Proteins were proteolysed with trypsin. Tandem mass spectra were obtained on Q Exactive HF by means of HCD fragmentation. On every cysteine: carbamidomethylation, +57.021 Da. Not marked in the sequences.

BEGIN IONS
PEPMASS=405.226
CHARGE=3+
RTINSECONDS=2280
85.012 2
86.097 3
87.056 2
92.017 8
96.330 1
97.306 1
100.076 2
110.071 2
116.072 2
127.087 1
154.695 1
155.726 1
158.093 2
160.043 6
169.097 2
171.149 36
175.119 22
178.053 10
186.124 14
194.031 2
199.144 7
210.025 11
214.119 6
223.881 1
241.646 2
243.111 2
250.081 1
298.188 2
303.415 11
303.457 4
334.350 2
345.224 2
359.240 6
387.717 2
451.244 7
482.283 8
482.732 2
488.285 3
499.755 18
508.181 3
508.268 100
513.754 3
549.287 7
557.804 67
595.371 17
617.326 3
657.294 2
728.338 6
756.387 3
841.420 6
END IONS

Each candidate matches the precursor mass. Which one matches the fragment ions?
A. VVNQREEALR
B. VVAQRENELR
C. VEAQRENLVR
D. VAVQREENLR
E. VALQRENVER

Selected: A, VVNQREEALR.

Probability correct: 0.99
Peak assignments: 175.12 -> y1, 359.24 -> y3, 488.29 -> y4, 617.33 -> y5, 451.24 -> y7++, 508.27 -> y8++, 557.80 -> y9++, 199.14 -> b2, 158.09 -> y1-NH3, 499.76 -> y8-NH3++, 549.29 -> y9-NH3++, 171.15 -> a2, 186.12 -> int(VN-CO), 214.12 -> int(VN), 243.11 -> int(NQ), 86.10 -> L/I immonium, 87.06 -> N immonium